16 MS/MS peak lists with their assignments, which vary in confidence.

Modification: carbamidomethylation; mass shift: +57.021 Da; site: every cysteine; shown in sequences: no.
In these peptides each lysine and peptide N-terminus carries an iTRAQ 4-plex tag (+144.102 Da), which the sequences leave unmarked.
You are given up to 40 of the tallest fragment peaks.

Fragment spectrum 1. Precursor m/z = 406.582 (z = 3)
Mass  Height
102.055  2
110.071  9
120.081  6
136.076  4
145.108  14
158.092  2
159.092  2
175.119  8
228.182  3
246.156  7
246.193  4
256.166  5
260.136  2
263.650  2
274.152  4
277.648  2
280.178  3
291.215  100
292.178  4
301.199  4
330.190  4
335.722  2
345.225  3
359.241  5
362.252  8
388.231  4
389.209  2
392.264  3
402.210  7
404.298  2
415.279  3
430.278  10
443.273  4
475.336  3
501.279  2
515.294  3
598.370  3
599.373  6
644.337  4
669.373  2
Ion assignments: 291.215 (y1+), 362.252 (y2+), 475.336 (y3+), 274.152 (b1+), 402.210 (b2+), 515.294 (b3+), 644.337 (b4+), 345.225 (y2-NH3+), 246.156 (a1+), 102.055 (Imm-E), 145.108 (tag ion)
Peptide: EQIEVLAK
Probability: 95%

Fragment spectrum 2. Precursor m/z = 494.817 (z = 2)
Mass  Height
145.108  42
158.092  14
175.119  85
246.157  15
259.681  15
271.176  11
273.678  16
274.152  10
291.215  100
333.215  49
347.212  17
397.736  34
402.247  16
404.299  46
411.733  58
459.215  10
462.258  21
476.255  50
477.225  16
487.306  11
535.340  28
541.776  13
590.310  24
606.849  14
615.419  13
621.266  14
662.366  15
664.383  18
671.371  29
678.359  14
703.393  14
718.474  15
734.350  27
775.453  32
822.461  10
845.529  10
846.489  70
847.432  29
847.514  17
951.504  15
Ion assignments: no assignments
Peptide: no confident match

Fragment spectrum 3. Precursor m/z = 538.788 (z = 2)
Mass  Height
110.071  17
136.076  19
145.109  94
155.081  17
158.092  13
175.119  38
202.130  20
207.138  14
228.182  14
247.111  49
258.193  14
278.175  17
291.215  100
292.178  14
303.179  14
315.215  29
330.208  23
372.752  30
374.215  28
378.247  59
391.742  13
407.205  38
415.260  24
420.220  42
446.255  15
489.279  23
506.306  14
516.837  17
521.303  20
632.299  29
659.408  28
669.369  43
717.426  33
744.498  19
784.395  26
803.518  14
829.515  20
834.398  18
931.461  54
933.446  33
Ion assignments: no assignments
Peptide: unassigned

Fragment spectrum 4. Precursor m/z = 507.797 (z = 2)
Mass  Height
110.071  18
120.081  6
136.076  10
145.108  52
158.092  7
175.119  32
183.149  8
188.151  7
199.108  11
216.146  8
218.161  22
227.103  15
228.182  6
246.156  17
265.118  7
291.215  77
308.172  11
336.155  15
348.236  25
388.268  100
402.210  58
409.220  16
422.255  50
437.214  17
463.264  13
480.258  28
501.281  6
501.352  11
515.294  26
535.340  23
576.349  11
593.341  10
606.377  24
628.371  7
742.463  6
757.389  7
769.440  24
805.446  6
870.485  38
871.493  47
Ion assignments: no assignments
Peptide: no peptide assigned

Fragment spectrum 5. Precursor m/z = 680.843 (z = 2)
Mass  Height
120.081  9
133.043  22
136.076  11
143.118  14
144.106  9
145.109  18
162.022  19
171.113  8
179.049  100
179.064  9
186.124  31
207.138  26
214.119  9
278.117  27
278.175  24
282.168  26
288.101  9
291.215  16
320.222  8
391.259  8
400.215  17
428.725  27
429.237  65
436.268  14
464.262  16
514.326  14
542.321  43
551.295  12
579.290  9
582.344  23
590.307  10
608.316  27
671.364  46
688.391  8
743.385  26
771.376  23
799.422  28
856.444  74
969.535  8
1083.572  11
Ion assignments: no assignments
Peptide: unidentified

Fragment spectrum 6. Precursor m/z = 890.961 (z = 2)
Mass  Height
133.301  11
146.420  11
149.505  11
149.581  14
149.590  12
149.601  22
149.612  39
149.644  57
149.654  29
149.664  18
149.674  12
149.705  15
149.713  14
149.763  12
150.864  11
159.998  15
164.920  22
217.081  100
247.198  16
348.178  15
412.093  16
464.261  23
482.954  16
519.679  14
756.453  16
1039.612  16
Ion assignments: no assignments
Peptide: unassigned

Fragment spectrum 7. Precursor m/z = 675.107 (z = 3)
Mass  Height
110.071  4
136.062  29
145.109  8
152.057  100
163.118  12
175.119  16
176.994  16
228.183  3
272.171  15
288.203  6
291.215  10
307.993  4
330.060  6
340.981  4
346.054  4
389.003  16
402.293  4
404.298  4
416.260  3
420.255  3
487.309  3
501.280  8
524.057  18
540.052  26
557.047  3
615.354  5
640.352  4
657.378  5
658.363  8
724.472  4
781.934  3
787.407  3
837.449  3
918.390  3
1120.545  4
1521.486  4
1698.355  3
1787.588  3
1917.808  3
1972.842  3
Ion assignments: no assignments
Peptide: unidentified

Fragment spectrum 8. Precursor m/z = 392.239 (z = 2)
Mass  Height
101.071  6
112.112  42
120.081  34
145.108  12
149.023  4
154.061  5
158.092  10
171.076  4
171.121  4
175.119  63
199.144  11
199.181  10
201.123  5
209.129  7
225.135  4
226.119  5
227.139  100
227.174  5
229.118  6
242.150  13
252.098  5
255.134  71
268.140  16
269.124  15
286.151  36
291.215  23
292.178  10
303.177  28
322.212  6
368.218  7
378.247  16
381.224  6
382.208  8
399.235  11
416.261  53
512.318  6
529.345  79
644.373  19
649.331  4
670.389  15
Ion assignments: no assignments
Peptide: none found

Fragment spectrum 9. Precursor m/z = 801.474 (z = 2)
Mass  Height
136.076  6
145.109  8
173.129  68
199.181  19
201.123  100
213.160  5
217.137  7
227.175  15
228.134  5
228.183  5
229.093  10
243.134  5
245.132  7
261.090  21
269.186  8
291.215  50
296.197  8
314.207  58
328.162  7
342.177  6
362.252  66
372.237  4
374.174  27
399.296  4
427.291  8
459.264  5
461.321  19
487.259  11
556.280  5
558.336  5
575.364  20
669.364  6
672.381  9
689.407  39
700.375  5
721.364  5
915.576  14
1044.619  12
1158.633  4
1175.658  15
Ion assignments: no assignments
Peptide: unassigned

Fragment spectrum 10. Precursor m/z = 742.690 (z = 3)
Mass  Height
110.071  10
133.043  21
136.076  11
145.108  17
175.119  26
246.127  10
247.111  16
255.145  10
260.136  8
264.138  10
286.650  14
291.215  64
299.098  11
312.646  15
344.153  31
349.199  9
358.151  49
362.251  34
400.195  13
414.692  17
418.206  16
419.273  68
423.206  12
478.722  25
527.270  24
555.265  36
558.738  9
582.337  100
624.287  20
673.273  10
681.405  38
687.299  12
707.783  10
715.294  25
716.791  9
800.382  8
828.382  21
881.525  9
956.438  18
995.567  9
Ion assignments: no assignments
Peptide: no confident match

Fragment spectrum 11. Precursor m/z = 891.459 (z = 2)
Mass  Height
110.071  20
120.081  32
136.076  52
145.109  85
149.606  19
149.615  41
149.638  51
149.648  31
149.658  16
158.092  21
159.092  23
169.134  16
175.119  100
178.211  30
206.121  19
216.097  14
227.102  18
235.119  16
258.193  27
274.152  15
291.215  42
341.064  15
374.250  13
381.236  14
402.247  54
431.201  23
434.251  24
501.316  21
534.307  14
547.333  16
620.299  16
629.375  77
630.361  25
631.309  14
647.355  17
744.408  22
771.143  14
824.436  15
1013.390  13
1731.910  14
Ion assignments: no assignments
Peptide: unknown

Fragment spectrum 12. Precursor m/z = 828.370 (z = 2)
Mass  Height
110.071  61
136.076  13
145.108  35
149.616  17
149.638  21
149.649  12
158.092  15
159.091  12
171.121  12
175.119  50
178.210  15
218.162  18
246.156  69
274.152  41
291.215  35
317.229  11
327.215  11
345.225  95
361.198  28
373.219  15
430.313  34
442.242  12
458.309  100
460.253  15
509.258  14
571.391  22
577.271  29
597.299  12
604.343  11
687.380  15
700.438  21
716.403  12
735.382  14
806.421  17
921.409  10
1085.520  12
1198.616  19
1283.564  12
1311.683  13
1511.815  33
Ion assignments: no assignments
Peptide: not identified

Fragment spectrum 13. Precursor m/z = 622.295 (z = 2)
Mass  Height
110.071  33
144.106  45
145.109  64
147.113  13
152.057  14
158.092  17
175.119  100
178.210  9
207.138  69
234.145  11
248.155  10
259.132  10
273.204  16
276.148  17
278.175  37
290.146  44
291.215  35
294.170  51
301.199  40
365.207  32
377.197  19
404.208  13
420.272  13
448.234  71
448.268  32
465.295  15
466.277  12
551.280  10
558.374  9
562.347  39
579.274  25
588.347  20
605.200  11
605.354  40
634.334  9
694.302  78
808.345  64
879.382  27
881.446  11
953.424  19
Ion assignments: no assignments
Peptide: no peptide assigned

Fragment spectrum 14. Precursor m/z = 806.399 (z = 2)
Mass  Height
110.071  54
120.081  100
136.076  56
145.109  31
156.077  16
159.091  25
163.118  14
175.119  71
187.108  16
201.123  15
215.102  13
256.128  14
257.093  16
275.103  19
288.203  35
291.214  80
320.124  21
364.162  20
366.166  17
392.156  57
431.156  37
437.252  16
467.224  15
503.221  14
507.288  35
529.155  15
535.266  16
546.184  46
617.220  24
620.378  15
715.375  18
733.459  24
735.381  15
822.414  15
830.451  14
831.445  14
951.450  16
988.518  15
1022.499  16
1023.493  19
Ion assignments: no assignments
Peptide: not identified

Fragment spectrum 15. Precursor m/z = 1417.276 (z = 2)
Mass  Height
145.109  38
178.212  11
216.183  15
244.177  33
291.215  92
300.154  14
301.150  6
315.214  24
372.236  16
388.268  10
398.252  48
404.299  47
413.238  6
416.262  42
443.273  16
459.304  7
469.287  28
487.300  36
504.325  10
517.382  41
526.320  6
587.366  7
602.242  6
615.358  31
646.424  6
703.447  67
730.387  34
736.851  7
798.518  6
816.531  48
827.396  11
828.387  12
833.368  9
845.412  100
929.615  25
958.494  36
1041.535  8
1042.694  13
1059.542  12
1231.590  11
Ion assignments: no assignments
Peptide: unidentified

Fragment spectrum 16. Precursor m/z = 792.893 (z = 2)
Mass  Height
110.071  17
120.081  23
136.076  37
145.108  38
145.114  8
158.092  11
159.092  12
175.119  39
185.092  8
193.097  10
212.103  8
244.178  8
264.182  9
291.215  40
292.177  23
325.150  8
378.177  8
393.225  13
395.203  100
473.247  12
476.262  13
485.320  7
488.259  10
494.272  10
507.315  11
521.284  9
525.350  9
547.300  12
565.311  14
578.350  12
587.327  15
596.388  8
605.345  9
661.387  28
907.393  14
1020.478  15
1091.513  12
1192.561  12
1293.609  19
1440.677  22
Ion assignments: no assignments
Peptide: no confident match

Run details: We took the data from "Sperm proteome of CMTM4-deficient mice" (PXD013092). The sample was prepared from Mus musculus. Experimental condition: material: sperm; itraq mix: Cmtm4 knockout and wild type. The digesting enzyme was trypsin. Tandem mass spectra were obtained on Q Exactive.